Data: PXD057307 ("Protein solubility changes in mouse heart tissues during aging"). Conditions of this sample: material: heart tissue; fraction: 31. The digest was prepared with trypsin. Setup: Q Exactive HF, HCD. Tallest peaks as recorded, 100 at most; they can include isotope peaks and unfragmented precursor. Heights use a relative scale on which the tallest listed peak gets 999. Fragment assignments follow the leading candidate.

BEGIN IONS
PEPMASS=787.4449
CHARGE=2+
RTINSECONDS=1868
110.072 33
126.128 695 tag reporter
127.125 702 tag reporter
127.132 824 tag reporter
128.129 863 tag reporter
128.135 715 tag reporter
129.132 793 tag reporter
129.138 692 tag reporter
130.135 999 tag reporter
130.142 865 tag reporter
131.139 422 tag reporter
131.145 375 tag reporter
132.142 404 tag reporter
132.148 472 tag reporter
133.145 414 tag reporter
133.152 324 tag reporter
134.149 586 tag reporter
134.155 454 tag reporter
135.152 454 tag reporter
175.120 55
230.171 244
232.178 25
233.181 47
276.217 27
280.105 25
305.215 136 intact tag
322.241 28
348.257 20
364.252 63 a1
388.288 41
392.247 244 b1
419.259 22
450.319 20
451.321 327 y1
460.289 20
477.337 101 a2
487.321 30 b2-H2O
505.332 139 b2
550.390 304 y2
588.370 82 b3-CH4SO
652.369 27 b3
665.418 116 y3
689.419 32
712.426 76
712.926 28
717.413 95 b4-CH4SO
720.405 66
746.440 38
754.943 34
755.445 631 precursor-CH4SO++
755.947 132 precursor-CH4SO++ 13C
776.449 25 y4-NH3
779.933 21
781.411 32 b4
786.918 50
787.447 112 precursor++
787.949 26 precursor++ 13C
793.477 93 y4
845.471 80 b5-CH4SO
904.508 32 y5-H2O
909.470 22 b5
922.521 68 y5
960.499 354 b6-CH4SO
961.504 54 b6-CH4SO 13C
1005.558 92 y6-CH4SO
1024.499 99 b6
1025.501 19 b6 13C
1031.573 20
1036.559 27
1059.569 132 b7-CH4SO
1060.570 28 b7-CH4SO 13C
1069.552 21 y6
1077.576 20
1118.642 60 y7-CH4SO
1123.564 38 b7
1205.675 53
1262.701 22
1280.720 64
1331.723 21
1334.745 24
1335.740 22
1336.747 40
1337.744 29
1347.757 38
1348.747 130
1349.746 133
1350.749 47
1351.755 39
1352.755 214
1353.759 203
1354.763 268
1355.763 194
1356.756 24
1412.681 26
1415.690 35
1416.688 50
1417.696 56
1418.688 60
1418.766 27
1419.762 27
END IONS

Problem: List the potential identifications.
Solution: [TMTpro]-SLM[Oxidation]EQDVK[TMTpro], 0.99

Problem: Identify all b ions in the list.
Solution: b1, b2, b3, b4, b5, b6 and b7.

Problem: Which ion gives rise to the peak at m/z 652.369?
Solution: m/z 652.369 = b3; the first 3 residues (SLM), charge 1+.

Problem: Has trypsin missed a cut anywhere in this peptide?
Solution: No.

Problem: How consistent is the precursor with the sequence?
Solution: A theoretical m/z of 787.4412 puts the error at +4.7 ppm.